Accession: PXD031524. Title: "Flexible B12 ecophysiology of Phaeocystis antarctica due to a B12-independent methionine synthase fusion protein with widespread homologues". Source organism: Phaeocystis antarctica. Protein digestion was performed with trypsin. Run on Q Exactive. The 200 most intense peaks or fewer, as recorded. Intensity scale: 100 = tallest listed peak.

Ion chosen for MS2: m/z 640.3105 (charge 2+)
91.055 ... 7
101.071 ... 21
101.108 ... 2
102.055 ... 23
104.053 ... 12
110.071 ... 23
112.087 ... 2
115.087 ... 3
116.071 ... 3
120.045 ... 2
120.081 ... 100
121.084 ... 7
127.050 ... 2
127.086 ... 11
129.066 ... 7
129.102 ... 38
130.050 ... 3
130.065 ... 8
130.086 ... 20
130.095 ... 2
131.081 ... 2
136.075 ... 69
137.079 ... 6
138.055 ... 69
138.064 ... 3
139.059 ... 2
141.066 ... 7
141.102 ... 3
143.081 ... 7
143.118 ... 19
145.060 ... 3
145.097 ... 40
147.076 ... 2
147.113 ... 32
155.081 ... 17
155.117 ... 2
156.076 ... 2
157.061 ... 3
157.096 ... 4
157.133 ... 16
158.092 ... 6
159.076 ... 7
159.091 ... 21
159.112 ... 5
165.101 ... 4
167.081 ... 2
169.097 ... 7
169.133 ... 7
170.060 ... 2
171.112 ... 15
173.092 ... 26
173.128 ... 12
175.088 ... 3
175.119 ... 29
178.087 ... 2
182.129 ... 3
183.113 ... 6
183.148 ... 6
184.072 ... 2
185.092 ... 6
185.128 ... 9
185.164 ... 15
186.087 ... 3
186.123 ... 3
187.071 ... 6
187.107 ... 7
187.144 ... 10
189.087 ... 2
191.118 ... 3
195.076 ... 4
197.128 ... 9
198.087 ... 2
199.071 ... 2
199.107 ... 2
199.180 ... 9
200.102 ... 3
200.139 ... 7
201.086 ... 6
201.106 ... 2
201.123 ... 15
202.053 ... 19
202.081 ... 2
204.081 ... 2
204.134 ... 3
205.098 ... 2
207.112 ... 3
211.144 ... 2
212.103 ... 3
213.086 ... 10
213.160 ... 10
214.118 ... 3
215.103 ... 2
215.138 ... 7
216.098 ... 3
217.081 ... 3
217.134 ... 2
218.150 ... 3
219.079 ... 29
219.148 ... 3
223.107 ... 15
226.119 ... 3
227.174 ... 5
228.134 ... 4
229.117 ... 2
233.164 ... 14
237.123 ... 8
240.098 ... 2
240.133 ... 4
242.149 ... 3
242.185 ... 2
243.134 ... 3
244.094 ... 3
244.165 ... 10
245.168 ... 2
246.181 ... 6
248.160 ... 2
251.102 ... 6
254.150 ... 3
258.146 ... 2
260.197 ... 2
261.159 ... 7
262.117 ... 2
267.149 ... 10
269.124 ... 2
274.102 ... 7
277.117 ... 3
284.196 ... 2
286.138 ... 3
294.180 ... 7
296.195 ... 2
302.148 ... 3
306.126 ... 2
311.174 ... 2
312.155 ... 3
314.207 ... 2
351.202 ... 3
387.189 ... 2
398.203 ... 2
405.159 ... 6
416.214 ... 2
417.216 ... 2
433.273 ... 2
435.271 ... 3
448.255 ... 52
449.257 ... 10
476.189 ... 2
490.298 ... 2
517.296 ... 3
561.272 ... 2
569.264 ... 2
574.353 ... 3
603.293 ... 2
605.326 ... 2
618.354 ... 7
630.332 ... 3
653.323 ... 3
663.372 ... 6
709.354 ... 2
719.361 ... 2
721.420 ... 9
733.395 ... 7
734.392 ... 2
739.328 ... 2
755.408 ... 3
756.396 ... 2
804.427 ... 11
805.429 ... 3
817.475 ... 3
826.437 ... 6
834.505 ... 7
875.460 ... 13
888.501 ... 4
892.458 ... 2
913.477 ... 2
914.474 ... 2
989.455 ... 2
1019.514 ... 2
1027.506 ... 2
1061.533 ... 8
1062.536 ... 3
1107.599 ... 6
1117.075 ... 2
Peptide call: AM(ox)WAADGLPGFK (near certain)
Molecular formula: C59H86N14O16S
Explained intensity: 30%
Backbone bonds with an ion: 9 of 11
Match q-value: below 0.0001
From protein: Sugar phosphate transporter domain-containing protein (PANT1444_LOCUS1283, A0A7S0HCA8)
Location: 219-230
Precursor neutral mass: 1278.606 Da
Stretches of unproven order: A1-M2, G7-L8
Peak assignments: 101.108: immonium K | 104.053: immonium M | 120.081: immonium F | 121.084: immonium F iso1 | 129.102: y1-H2O | 130.086: y1-NH3 | 147.113: y1 | 155.081: b2-CH4SO | 159.091: immonium W | 219.079: b2 | 244.094: internal-ADG | 286.138: internal-DGL | 294.180: y2 | 302.148: internal-PGF | 351.202: y3 | 405.159: b3 | 448.255: y4 | 449.257: y4 iso1 | 618.354: y6 | 733.395: y7 | 804.427: y8 | 805.429: y8 iso1 | 875.460: y9 | 1061.533: y10 | 1062.536: y10 iso1